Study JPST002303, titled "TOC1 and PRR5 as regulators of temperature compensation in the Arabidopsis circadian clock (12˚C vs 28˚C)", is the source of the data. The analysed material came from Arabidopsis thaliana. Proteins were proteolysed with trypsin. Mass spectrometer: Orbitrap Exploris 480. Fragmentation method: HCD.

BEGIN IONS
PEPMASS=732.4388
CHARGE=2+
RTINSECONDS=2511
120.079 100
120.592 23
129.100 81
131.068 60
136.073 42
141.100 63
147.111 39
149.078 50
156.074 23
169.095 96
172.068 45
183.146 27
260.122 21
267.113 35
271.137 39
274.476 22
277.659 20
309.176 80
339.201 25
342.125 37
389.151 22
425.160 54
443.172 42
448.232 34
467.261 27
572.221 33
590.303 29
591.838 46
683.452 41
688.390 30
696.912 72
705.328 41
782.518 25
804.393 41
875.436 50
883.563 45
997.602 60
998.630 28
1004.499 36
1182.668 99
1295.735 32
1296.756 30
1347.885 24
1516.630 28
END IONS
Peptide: APLGQNTVLLRGPK [very high]
Modified residues: none; Molecular formula: C65H114N20O18; Monoisotopic mass: 1462.8620 Da; Intensity explained: 39%; Bonds covered: 9 of 13; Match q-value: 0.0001; Measured neutral mass: 1462.863 Da; Order taken from the database: L9-P13
Peak assignments: 147.111 is y1; 683.452 is y6; 782.518 is y7; 883.563 is y8; 997.602 is y9; 1182.668 is y11; 591.838 is y11 2+; 696.912 is y13 2+; 169.095 is b2; 339.201 is b4; 467.261 is b5; 129.100 is y1-H2O; 688.390 is y13-NH3 2+; 141.100 is a2